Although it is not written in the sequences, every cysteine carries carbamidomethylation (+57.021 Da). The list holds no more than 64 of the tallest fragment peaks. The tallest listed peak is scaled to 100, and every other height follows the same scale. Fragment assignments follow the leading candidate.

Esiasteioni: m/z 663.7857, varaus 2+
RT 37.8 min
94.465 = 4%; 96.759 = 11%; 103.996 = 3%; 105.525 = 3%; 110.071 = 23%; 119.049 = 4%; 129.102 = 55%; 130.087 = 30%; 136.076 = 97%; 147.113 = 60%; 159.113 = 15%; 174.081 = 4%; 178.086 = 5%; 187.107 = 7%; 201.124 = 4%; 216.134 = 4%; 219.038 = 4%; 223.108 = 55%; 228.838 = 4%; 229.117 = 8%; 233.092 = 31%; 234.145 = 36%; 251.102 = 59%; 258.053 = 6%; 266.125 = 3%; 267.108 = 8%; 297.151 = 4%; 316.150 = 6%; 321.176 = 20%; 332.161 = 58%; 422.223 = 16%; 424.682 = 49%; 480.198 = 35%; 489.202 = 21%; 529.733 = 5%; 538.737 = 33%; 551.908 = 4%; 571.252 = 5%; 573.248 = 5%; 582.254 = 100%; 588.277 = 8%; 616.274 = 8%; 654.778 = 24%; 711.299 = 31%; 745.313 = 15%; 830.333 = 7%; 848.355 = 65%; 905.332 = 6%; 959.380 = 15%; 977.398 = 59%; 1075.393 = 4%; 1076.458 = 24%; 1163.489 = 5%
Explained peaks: 582.254 = y5, 136.076 = Imm-Y, 848.355 = y7, 147.113 = y1, 977.398 = y8, 251.102 = b2, 332.161 = b3-18, 129.102 = y1-18, 223.108 = a2, 424.682 = y7^2, 234.145 = y2, 480.198 = y8-18^2, 538.737 = y9^2, 233.092 = b2-18, 711.299 = y6, 130.087 = y1-17, 1076.458 = y9, 654.778 = prec-18^2, 110.071 = Imm-H, 489.202 = y8^2, 321.176 = y3, 422.223 = y4, 745.313 = b6, 959.380 = y8-18, 159.113 = internal-SV-28, 616.274 = b5, 229.117 = internal-VE, 588.277 = a5, 267.108 = internal-EH, 187.107 = internal-SV, 316.150 = internal-SVE, 573.248 = y10-18^2, 1163.489 = y10, 529.733 = y9-18^2, 216.134 = y2-18, 201.124 = internal-VE-28
Proposed peptides:
* YSVEHECTSSK	very high
Modifications: only the fixed ones; Error: +0.8 ppm; Intensity explained: 93%; Bonds covered: 10 of 10; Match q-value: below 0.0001; Neutral mass: 1325.557 Da

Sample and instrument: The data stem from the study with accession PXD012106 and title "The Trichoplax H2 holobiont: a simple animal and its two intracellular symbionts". The biological source of the sample is Trichoplax sp. H2. Conditions of this sample: material: whole animals. Protease for the digest: trypsin. Instrument = Q Exactive; fragmentation = HCD.